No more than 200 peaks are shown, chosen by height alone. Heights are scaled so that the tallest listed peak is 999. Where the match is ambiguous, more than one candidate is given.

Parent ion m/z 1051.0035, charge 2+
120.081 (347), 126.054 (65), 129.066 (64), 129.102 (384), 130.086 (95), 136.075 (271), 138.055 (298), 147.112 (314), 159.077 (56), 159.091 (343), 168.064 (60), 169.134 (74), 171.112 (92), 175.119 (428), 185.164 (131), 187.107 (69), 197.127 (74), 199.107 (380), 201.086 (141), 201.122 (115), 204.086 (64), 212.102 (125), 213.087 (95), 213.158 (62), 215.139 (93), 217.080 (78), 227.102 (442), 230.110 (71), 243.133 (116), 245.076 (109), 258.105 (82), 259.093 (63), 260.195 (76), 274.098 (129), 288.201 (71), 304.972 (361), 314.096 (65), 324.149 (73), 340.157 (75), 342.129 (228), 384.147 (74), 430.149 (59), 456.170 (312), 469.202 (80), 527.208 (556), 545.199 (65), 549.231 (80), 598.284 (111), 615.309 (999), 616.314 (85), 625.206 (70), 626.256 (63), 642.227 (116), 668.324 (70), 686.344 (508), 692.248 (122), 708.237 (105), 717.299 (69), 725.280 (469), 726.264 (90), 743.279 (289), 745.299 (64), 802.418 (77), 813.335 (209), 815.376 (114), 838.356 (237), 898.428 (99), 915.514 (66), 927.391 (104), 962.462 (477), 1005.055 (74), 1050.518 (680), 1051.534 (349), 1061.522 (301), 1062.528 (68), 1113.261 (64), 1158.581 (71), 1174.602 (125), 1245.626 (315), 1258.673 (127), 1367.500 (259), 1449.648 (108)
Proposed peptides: {"(+26.02)-AEDNADTLALVFEAPNQEK": "90%"}
PTMs: an acetaldehyde adduct on the N-terminus
Monoisotopic mass: 2100.0011 Da
Mass error: -4.1 ppm
Matched intensity: 59%
Cleavages seen: 14 of 18
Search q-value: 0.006
From protein: Proliferating cell nuclear antigen (Pcna, P17918)
Residues: 92-110
Taxon: Mus musculus
Order not fixed by the main ion series: A1-E2, P15-E18
Fragment annotation:
mz,ion
147.112,y_1 +K
615.309,y_5
686.344,y_6 +A
815.376,y_7 +E
962.462,y_8 +F
1061.522,y_9 +V
1174.602,y_10 +L
1245.626,y_11 +A
227.102,b_2 +(+26.02)-AE
342.129,b_3 +D
456.170,b_4 +N
527.208,b_5 +A
642.227,b_6 +D
743.279,b_7 +T
927.391,b_9 +LA
129.102,y_1-H2O
130.086,y_1-NH3
598.284,y_5-NH3
668.324,y_6-H2O
625.206,b_6-NH3
725.280,b_7-H2O
726.264,b_7-NH3
838.356,b_8-H2O
199.107,a_2
185.164,internal LV-CO
197.127,internal TL-H2O
201.086,internal EA
212.102,internal PN
213.158,internal LV
215.139,internal TL
217.080,internal DT
230.110,internal QE-CO
245.076,internal ED
258.105,internal QE
469.202,internal PNQE
120.081,imm F
616.314,y_5 isotope
1062.528,y_9 isotope

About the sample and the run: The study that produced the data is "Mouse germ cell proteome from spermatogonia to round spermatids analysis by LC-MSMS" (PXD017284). Sample source (organism): Mus musculus. The protein sample was treated with trypsin for digestion. These are HCD spectra acquired on Q Exactive HF.